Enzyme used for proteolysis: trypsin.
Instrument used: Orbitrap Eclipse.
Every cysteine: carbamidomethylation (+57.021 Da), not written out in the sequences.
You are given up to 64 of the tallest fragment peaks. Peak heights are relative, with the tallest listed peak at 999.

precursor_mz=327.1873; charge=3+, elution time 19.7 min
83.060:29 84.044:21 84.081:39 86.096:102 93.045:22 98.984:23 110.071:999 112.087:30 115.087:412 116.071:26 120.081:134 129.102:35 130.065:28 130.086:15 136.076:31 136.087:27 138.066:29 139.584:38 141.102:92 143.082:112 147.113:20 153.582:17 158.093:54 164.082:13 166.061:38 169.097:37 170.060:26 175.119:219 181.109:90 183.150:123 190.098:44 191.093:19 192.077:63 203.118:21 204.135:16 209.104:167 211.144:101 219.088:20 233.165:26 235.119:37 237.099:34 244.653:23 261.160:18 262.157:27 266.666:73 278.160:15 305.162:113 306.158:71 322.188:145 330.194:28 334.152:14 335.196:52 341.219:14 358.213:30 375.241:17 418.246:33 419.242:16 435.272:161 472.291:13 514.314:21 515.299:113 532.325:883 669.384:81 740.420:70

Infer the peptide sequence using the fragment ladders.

The neutral mass of the precursor (m/z 327.1873, 3+) is 978.540 Da.

Starting from water plus a proton (19.018), the y series reads from the C-terminus:
y1 175.119: +156.101 = R
y2 322.188: +147.069 = F
y3 435.272: +113.084 = L/I
y4 532.325: +97.053 = P
y5 669.384: +137.059 = H
y6 740.420: +71.036 = A
From the last y ion to the intact peptide (MH+): 239.13 = a gap (residues unknown)

From these steps alone: [gap 239.13]AHPLFR. Any L could be I.

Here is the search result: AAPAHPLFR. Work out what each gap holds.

239.13 = AAP (calculated 239.127)
Total: 978.540 Da calculated, 978.540 Da from the precursor.

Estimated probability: 99%
Matched peaks: y1 = 175.119, y2 = 322.188, y3 = 435.272, y4 = 532.325, y4^2+ = 266.666, y5 = 669.384, y5^2+ = 335.196, y6 = 740.420, y7^2+ = 419.242, b2 = 143.082, y1-NH3 = 158.093, y2-NH3 = 305.162, y3-NH3 = 418.246, y4-H2O = 514.314, y4-NH3 = 515.299, a2 = 115.087, int(AP-CO) = 141.102, int(AP) = 169.097, int(AH-CO) = 181.109, int(PL-CO) = 183.150, int(AH) = 209.104, int(PL) = 211.144, int(LF-CO) = 233.165, int(HP) = 235.119, int(LF) = 261.160, int(PAH) = 306.158, int(PLF) = 358.213, Imm-L/I = 86.096, Imm-H = 110.071, Imm-R-NH3 = 112.087, Imm-F = 120.081